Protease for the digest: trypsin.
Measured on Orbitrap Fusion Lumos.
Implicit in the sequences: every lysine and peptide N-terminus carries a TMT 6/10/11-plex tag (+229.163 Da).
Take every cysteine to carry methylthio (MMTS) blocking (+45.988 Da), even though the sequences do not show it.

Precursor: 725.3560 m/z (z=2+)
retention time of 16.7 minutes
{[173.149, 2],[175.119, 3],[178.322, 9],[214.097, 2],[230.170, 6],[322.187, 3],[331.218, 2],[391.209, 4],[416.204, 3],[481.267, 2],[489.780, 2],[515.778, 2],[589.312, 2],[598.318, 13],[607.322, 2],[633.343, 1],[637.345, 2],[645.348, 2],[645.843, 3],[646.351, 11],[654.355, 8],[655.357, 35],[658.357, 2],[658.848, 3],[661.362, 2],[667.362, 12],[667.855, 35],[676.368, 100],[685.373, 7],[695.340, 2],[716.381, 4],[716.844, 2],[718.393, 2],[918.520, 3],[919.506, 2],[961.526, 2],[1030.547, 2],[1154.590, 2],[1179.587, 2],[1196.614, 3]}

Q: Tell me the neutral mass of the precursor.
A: By the relation M = (m/z − 1.00728) × 2, M is 1448.697 Da.

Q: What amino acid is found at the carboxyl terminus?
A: R = arginine.

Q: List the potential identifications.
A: TGTTQSRS(+79.97)FR (prob. 0.99)

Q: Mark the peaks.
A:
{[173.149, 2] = n/a,[175.119, 3] = y1,[178.322, 9] = n/a,[214.097, 2] = n/a,[230.170, 6] = cleaved tag,[322.187, 3] = y2,[331.218, 2] = b1,[391.209, 4] = y3-98,[416.204, 3] = n/a,[481.267, 2] = b7^2,[489.780, 2] = n/a,[515.778, 2] = b8-98^2,[589.312, 2] = b9-98^2,[598.318, 13] = n/a,[607.322, 2] = n/a,[633.343, 1] = n/a,[637.345, 2] = n/a,[645.348, 2] = n/a,[645.843, 3] = n/a,[646.351, 11] = n/a,[654.355, 8] = n/a,[655.357, 35] = n/a,[658.357, 2] = n/a,[658.848, 3] = n/a,[661.362, 2] = n/a,[667.362, 12] = n/a,[667.855, 35] = n/a,[676.368, 100] = p-98^2,[685.373, 7] = n/a,[695.340, 2] = n/a,[716.381, 4] = n/a,[716.844, 2] = p-17^2,[718.393, 2] = b5,[918.520, 3] = n/a,[919.506, 2] = n/a,[961.526, 2] = b7,[1030.547, 2] = b8-98,[1154.590, 2] = n/a,[1179.587, 2] = n/a,[1196.614, 3] = n/a}

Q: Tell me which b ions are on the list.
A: b1, b5 and b7.

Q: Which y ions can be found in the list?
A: y1 and y2.

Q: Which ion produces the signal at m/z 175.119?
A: The peak at m/z 175.119 is assigned to y1, which represents the last residue (R), charge 1+.